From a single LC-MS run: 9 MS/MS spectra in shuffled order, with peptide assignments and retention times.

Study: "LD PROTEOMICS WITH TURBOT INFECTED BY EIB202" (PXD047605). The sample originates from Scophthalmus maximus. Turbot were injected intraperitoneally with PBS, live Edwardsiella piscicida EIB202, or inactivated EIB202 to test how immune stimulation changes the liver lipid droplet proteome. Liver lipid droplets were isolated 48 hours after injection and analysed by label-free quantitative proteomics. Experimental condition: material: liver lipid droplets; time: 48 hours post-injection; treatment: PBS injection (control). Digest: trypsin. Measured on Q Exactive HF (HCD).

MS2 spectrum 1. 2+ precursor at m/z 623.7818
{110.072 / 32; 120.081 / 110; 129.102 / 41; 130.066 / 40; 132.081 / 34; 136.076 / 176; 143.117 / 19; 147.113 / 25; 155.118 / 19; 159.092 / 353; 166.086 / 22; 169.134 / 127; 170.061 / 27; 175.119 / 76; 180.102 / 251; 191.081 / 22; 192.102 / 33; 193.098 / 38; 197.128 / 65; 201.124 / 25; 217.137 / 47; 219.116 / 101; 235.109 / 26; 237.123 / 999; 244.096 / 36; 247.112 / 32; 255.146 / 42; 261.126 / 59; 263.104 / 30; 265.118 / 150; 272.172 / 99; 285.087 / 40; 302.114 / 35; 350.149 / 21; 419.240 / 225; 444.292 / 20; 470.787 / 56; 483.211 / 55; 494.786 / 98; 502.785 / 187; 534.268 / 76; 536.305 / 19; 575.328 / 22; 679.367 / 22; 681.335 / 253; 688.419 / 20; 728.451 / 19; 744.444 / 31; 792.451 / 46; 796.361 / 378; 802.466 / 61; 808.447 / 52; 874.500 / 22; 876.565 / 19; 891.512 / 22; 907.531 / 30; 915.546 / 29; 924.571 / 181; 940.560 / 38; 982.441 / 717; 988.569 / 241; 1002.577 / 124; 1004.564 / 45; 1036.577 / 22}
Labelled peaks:
120.081 → imm(F)
136.076 → imm(Y)
159.092 → imm(W)
175.119 → y1
235.109 → internal DF-CO
237.123 → a2
255.146 → y2-NH3
263.104 → internal DF
265.118 → b2
272.172 → y2
302.114 → internal WD
350.149 → internal YW
419.240 → y3
483.211 → y7-NH3++
534.268 → y4
681.335 → y5
796.361 → y6
982.441 → y7
Likeliest peptide: TYWDFDFPR (almost certain)
RT (min): 60.5

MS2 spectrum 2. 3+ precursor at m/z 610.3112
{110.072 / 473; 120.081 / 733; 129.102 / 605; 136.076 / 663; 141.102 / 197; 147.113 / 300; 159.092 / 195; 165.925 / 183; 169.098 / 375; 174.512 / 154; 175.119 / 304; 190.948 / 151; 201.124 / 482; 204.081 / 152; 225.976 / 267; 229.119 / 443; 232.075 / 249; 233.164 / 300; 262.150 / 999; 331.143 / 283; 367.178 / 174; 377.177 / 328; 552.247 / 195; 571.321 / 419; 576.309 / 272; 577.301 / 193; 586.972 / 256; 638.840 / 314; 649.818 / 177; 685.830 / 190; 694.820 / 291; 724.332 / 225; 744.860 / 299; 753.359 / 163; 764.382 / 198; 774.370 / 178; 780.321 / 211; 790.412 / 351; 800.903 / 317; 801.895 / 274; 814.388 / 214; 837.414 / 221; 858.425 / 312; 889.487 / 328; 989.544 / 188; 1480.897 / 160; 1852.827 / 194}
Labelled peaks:
110.072 → imm(H)
175.119 → y1
201.124 → a2
229.119 → b2
262.150 → y2
377.177 → y3
577.301 → y5
685.830 → y12-H2O++
694.820 → y12++
724.332 → y6
764.382 → b7
800.903 → y14++
837.414 → y7
858.425 → y15++
Likeliest peptide: LDIVEGHEVLM[+15.9949]SLN[+0.9840]SR (almost certain)
RT (min): 42.0

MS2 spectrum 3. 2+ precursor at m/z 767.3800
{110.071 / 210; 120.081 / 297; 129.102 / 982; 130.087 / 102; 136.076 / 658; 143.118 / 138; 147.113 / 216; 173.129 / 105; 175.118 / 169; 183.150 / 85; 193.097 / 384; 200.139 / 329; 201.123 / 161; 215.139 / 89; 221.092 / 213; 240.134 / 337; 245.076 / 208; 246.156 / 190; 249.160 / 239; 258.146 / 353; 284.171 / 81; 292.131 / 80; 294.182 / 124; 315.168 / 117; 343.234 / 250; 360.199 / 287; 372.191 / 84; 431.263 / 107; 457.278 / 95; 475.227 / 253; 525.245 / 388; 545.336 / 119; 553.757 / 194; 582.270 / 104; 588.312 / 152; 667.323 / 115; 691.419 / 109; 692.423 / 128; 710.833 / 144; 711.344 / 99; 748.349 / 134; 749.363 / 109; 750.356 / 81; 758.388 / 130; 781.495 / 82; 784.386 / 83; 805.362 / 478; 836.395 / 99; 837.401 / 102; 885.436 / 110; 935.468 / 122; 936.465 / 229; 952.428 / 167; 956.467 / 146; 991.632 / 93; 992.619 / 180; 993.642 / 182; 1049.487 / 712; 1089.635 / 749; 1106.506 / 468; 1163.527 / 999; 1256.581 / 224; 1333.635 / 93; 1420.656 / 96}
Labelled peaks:
120.081 → imm(F)
173.129 → a2
175.118 → y1
201.123 → b2
240.134 → b3-H2O
246.156 → y2
258.146 → b3
315.168 → internal SGLG
360.199 → y3
475.227 → y4
525.245 → y9++
553.757 → y10++
582.270 → y11++
588.312 → y5
667.323 → y13++
710.833 → y14++
748.349 → y6
805.362 → y7
952.428 → y8
1049.487 → y9
1106.506 → y10
1163.527 → y11
1333.635 → y13
1420.656 → y14
Likeliest peptide: ISGLGGPFGC[+57.0215]LN[+0.9840]NAR (highly likely) / ISGLGGPFGC[+57.0215]LNN[+0.9840]AR (less likely)
RT (min): 47.7

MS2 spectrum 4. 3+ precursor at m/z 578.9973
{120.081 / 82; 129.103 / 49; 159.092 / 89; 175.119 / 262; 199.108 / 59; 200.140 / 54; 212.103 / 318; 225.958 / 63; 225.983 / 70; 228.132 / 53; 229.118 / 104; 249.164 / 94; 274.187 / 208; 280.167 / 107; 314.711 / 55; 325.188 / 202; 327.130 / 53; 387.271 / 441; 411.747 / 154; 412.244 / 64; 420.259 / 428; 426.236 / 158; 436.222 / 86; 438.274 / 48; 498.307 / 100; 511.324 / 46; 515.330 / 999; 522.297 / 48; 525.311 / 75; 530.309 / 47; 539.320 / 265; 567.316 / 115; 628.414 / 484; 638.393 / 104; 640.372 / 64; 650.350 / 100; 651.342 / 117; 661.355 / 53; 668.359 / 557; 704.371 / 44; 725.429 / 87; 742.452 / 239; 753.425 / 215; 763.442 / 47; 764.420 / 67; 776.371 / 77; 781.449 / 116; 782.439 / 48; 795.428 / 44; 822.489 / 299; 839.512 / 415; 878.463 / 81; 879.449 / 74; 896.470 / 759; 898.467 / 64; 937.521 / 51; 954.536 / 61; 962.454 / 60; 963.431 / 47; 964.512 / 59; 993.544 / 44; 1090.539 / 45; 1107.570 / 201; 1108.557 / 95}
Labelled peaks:
175.119 → y1
199.108 → b2
212.103 → internal PN
229.118 → internal ID
274.187 → y2
314.711 → y5++
325.188 → internal PLN
327.130 → internal DPN
387.271 → y3
411.747 → y7-NH3++
420.259 → y7++
426.236 → b4
438.274 → internal PLNL
498.307 → y4-NH3
511.324 → a5
515.330 → y4
522.297 → b5-NH3
525.311 → y9-H2O++
539.320 → b5
567.316 → internal PLNLE
628.414 → y5
650.350 → b6-H2O
651.342 → b6-NH3
668.359 → b6
725.429 → y6-NH3
742.452 → y6
763.442 → b7-H2O
764.420 → b7-NH3
781.449 → b7
822.489 → y7-NH3
839.512 → y7
878.463 → b8-H2O
879.449 → b8-NH3
896.470 → b8
954.536 → y8
1090.539 → b10-NH3
1107.570 → b10
Likeliest peptide: TPLNLEIDPNIQIVR (almost certain)
RT (min): 65.8

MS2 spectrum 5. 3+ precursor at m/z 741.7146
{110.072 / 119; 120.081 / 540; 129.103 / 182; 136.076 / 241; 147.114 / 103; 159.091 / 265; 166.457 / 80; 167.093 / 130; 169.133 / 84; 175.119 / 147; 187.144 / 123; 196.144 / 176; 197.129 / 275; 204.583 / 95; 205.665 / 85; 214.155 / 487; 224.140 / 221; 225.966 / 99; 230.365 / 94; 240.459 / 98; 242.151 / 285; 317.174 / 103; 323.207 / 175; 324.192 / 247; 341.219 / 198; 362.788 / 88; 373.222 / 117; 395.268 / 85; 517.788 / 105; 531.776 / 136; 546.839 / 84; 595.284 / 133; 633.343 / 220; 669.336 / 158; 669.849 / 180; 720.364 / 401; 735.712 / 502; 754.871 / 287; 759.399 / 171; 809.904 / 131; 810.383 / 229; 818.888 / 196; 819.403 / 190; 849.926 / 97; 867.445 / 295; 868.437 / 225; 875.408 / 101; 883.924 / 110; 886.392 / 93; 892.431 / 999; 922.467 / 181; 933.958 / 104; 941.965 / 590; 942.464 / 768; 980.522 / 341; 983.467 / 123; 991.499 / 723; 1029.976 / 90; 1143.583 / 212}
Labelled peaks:
110.072 → imm(H)
120.081 → imm(F)
136.076 → imm(Y)
175.119 → y1
214.155 → a2
224.140 → b2-H2O
242.151 → b2
317.174 → y5++
323.207 → b3-H2O
324.192 → b3-NH3
341.219 → b3
373.222 → y3
531.776 → b9-H2O++
633.343 → y5
669.336 → y10++
669.849 → b11-H2O++
720.364 → y6
735.712 → precursor-H2O+++
754.871 → y12++
809.904 → y13-H2O++
810.383 → y13-NH3++
818.888 → y13++
867.445 → y7
883.924 → y14-NH3++
892.431 → y14++
941.965 → y15++
942.464 → y15++ iso1
980.522 → y8
991.499 → y16++
1143.583 → y9
Likeliest peptide: QLVVFQGNH[+57.0215]YLFSPYPTR (highly likely)
RT (min): 57.7

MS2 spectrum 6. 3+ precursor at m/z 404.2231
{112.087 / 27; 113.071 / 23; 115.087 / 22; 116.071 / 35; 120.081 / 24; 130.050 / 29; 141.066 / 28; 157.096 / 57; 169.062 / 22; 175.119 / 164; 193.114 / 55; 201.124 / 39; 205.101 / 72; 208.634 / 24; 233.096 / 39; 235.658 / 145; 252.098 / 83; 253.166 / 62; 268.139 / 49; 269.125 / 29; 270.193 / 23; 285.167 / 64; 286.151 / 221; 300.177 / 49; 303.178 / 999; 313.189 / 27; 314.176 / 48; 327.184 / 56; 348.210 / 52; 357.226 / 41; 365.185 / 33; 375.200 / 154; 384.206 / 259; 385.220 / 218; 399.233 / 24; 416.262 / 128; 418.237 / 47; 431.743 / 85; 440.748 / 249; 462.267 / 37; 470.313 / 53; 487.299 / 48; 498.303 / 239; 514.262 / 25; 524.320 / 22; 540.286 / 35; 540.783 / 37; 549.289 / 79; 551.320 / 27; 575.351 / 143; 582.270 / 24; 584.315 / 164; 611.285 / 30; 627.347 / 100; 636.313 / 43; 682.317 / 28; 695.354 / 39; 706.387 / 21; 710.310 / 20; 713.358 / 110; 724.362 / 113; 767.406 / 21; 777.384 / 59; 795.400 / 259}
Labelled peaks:
112.087 → imm(R-NH3)
141.066 → internal D[-18.0106]A-CO
169.062 → internal D[-18.0106]A
175.119 → y1
193.114 → b3++
208.634 → y3++
253.166 → b2-NH3
270.193 → b2
285.167 → y2-H2O
286.151 → y2-NH3
303.178 → y2
313.189 → internal ALQ
314.176 → b5++
357.226 → a3
385.220 → b3
399.233 → y3-NH3
416.262 → y3
487.299 → y4
498.303 → b4
514.262 → internal RDLE
540.286 → y9-H2O++
540.783 → y9-H2O++ iso1
549.289 → y9++
584.315 → y5
627.347 → b5
695.354 → y6-H2O
713.358 → y6
724.362 → b6
767.406 → a7
777.384 → b7-H2O
795.400 → b7
Likeliest peptide: IRDLED[-18.0106]ALQR (highly likely)
RT (min): 21.9

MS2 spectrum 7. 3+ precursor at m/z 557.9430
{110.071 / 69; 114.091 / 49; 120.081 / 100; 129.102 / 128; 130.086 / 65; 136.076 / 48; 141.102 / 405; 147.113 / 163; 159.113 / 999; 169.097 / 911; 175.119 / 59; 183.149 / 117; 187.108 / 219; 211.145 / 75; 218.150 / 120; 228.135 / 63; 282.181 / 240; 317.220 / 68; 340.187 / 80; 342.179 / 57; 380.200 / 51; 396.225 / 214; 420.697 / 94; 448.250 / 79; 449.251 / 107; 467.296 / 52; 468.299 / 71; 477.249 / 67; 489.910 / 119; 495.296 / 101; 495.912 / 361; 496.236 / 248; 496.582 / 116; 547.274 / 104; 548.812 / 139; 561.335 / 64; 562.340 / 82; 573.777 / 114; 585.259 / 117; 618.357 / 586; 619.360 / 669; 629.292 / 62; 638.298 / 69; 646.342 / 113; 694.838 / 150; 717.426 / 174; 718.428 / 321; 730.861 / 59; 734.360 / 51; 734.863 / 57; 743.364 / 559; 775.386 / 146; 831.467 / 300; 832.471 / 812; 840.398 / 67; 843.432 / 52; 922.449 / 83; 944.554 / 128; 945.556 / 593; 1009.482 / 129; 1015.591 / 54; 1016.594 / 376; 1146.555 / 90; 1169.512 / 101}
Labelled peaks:
110.071 → imm(H)
120.081 → imm(F)
129.102 → y1-H2O
130.086 → y1-NH3
147.113 → y1
159.113 → y3++
169.097 → b2-H2O
187.108 → b2
218.150 → y2
317.220 → y3
340.187 → internal PLE
477.249 → internal PLEH
495.912 → y13+++
496.236 → y9-H2O++
547.274 → y5
573.777 → y10++
629.292 → y11-H2O++
638.298 → y11++
646.342 → y6
694.838 → y12++
734.360 → y13-H2O++
734.863 → y13-NH3++
743.364 → y13++
775.386 → y7
922.449 → y8
1009.482 → y9
1146.555 → y10
Likeliest peptide: SVPLEHSFEVDDVAK (almost certain)
RT (min): 34.0

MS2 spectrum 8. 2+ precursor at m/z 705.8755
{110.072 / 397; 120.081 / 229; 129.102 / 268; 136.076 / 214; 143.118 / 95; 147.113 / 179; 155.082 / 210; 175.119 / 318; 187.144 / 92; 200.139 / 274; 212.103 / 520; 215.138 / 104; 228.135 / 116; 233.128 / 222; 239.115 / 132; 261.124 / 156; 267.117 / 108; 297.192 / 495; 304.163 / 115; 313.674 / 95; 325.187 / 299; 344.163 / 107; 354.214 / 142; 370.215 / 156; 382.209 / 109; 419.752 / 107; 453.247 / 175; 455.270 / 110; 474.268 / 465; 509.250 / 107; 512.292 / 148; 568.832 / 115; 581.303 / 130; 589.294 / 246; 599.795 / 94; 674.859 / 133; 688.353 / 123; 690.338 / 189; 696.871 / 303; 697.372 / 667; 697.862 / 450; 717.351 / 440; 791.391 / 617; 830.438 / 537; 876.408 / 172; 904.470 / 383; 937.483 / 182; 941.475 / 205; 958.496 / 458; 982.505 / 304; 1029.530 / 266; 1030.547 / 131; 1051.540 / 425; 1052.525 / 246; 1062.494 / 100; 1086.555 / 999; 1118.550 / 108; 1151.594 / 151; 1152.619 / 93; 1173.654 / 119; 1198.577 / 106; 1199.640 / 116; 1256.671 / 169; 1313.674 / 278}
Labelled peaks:
155.082 → b2
175.119 → y1
212.103 → b3
228.135 → internal GGL
297.192 → a4
304.163 → y2
325.187 → b4
354.214 → a5
382.209 → b5
453.247 → b6
474.268 → y4
581.303 → b7
589.294 → y5
696.871 → precursor-H2O++
717.351 → y6
830.438 → y7
937.483 → b10
941.475 → y8-NH3
958.496 → y8
1029.530 → y9
1086.555 → y10
1199.640 → y11
1256.671 → y12
1313.674 → y13
Likeliest peptide: PGGLGAQLQDGLER (highly likely)
RT (min): 32.4

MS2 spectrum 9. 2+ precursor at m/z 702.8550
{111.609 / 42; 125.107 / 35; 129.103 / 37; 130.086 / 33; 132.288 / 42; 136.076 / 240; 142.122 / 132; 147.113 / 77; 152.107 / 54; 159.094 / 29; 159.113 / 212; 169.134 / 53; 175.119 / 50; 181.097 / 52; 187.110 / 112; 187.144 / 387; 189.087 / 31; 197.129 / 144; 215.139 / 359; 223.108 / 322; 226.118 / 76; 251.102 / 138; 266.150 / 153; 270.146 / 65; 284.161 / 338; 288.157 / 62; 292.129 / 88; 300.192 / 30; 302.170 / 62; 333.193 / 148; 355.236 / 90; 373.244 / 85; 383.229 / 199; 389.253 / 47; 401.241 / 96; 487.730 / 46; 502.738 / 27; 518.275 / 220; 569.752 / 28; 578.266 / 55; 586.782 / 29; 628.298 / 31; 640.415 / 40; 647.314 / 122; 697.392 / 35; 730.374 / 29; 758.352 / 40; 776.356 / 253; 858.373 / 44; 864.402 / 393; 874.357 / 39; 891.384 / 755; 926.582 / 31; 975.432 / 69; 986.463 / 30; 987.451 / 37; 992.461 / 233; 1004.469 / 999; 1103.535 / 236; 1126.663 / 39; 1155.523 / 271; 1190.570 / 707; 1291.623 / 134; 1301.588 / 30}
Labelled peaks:
129.103 → y1-H2O
130.086 → y1-NH3
147.113 → y1
159.094 → imm(W)
159.113 → internal SV-CO
187.110 → internal SV
187.144 → a2
189.087 → internal TS
197.129 → b2-H2O
215.139 → b2
270.146 → internal TSV-H2O
284.161 → b3-H2O
288.157 → internal TSV
300.192 → internal SVL
302.170 → b3
333.193 → y2
373.244 → a4
383.229 → b4-H2O
401.241 → b4
502.738 → y8++
518.275 → y4
586.782 → y10-H2O++
647.314 → y5
758.352 → y6-H2O
776.356 → y6
874.357 → y7-NH3
891.384 → y7
986.463 → y8-H2O
987.451 → y8-NH3
1004.469 → y8
1103.535 → y9
1190.570 → y10
1291.623 → y11
Likeliest peptide: LTSVLDEEGQWK (almost certain)
RT (min): 36.3